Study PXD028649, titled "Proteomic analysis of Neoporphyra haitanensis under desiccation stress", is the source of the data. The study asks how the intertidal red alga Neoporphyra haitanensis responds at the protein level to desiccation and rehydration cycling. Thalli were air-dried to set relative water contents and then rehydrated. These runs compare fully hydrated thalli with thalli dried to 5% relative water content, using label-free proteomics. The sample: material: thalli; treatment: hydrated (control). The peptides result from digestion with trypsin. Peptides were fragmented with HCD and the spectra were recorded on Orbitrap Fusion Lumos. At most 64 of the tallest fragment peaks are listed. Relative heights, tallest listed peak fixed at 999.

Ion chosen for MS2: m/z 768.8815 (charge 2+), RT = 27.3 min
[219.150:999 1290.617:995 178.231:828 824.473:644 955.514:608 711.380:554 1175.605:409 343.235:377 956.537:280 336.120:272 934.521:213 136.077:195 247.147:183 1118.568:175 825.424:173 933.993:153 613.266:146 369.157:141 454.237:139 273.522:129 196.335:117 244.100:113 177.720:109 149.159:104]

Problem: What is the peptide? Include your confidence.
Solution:
- FVDGYMISSGHPVK (confident, 99%)

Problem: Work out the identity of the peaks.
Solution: y(3) at 343.235, y(7) at 711.380, y(8) at 824.473, y(9) at 955.514, y(10) at 1118.568, y(11) at 1175.605, y(12) at 1290.617, b(2) at 247.147, a(2) at 219.150, internal DGY at 336.120, internal SSGH at 369.157, immonium Y at 136.077

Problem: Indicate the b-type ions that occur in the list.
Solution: b2.

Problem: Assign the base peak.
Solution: m/z 219.150: a(2), the first 2 residues (FV), charge 1+, minus CO.